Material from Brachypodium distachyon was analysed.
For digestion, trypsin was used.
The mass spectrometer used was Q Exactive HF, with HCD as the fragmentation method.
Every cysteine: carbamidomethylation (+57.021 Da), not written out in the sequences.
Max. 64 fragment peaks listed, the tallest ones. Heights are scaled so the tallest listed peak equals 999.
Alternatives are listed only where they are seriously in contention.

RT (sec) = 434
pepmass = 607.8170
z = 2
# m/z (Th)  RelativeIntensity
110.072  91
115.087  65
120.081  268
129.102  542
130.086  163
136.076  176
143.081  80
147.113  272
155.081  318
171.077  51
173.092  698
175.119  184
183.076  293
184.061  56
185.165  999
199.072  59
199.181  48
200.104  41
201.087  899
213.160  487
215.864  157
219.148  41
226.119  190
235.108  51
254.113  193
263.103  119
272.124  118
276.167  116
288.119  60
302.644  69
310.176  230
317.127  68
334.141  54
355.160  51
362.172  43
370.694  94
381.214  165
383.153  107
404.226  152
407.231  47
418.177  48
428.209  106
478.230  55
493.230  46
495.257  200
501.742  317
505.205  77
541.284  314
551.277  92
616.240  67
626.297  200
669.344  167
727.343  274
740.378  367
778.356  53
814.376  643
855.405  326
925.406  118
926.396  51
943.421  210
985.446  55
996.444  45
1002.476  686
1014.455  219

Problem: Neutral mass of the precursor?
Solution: (m/z − 1.00728) × 2 = 1213.619 Da.

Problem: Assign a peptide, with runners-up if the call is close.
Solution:
1) LVFDAQHQTR	99%

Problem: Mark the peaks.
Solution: 175.119 [y1], 276.167 [y2], 404.226 [y3], 541.284 [y4], 669.344 [y5], 740.378 [y6], 370.694 [y6^2], 855.405 [y7], 428.209 [y7^2], 1002.476 [y8], 501.742 [y8^2], 551.277 [y9^2], 213.160 [b2], 985.446 [y8-NH3], 493.230 [y8-NH3^2], 185.165 [a2], 334.141 [int FDA], 362.172 [int VFD], 110.072 [imm(H)], 120.081 [imm(F)]
Probably co-isolated: EAAESTMNAYK [z=2] - 147.113 [y1], 201.087 [b2], 272.124 [b3], 310.176 [y2], 381.214 [y3], 495.257 [y4], 626.297 [y5], 727.343 [y6], 814.376 [y7], 943.421 [y8], 1014.455 [y9]